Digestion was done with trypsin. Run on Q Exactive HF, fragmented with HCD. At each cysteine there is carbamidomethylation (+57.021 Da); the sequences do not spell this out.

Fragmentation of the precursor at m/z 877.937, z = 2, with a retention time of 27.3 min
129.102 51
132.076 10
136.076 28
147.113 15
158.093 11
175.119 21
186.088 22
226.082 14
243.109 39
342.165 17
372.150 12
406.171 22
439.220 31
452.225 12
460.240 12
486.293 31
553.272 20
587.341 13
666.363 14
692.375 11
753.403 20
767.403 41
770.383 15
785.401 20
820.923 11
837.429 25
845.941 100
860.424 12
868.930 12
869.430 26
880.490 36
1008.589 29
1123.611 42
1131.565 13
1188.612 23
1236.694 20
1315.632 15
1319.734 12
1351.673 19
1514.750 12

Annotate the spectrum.
175.119,y1 +R
452.225,y3 +YN
553.272,y4 +T
666.363,y5 +L
767.403,y6 +T
880.490,y7 +L
1008.589,y8 +K
1123.611,y9 +D
1236.694,y10 +I
692.375,y11²⁺ +M[Oxidation]
785.401,y13²⁺ +GE
820.923,y14²⁺ +A
186.088,b2 +NA
243.109,b3 +G
372.150,b4 +E
1319.734,y11-CH4SO
753.403,y13-CH4SO²⁺
226.082,b3-NH3
158.093,a2
845.941,parent-CH4SO²⁺
868.930,parent-H2O²⁺
869.430,parent-NH3²⁺
136.076,imm(Y)

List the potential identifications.
NAGEM[Oxidation]IDKLTLTYNR, probability 0.99
Apparently also in the isolation window: NQYYGGESASITPLEK [z=2] - y1 147.113, b3 406.171, y4 486.293, y5 587.341, y12 1188.612, y13 1351.673